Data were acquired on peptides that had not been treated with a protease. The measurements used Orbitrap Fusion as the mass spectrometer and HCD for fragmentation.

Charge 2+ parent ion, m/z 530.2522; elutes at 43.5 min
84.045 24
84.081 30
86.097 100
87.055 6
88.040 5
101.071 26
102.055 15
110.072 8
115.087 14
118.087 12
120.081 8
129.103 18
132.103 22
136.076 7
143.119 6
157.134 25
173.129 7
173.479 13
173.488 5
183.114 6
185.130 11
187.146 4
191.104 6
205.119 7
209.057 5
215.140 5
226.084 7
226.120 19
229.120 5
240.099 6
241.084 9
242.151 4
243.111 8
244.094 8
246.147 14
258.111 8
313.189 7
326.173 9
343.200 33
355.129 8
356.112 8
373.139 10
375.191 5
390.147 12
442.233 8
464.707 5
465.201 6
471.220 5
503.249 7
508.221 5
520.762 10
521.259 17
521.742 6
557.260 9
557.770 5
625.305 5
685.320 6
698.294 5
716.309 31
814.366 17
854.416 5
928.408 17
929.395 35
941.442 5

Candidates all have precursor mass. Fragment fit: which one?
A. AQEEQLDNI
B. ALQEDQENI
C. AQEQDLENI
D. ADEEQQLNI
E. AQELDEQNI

B, i.e. ALQEDQENI. b and y ions that find a matching peak: 4 for A, 11 for B, 6 for C, 4 for D and 7 for E.

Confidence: 99%
Assignments:
imm. L/I 86.097
imm. Q 101.071
a2 157.134
imm. E-H2O 84.045
y1 132.103
b8 928.408
b7 814.366
imm. E 102.055
y2 246.147
b2 185.130
int QED 373.139
b5 557.260
b4 442.233
int QED-H2O 355.129
y4 503.249
b3 313.189
parent-NH3(2+) 521.742
b6 685.320
imm. N 87.055
y2-NH3 229.120
y3 375.191
imm. D 88.040